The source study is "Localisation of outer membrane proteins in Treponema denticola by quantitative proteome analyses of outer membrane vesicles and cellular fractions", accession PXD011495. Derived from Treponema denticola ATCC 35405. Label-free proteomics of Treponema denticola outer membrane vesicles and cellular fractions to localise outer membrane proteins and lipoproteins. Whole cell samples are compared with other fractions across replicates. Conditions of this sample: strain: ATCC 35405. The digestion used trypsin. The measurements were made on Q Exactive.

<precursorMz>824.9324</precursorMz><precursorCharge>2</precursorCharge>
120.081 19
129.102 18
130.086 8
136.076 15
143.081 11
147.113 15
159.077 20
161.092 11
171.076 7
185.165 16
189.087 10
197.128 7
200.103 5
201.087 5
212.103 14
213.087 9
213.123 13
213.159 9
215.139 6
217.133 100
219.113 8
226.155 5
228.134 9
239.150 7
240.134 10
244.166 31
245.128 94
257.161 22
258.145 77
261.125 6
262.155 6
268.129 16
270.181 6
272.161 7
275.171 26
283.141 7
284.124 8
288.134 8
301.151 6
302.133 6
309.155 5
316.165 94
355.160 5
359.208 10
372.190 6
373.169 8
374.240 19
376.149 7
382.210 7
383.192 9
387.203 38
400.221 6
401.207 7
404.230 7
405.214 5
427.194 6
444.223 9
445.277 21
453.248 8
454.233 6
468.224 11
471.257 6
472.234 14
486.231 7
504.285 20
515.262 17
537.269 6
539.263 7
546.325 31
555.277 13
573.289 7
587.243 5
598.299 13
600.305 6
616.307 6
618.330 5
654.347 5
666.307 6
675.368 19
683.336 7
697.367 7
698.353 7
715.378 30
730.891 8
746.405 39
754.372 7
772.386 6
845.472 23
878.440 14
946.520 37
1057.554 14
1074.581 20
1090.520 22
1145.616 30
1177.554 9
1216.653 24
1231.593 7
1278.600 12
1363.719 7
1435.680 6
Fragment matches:
* 147.113 = y1
* 275.171 = y2
* 374.240 = y3
* 445.277 = y4
* 546.325 = y5
* 675.368 = y6
* 746.405 = y7
* 845.472 = y8
* 946.520 = y9
* 1074.581 = y10
* 1145.616 = y11
* 1216.653 = y12
* 1363.719 = y13
* 730.891 = y14²⁺
* 189.087 = b2
* 129.102 = y1-H2O
* 130.086 = y1-NH3
* 257.161 = y2-H2O
* 1057.554 = y10-NH3
* 171.076 = b2-H2O
* 268.129 = b3-H2O
* 486.231 = b5-H2O
* 161.092 = a2
* 258.145 = a3
* 272.161 = int TVA
* 283.141 = int AQT-H2O
* 284.124 = int AET-H2O
* 301.151 = int AQT
* 302.133 = int AET
* 316.165 = int PFA
* 372.190 = int AAQT
* 373.169 = int AETA
* 387.203 = int PFAA
* 400.221 = int AQTV
* 401.207 = int TVAE
* 515.262 = int PFAAQ
* 616.307 = int PFAAQT
* 120.081 = imm F
Top hit: STPFAAQTVAETAVQK
ID confidence: 0.99
Formula: C72H117N19O25
Taxon: Treponema denticola
Measured neutral mass: 1647.850 Da
Stretches of unproven order: S1-T2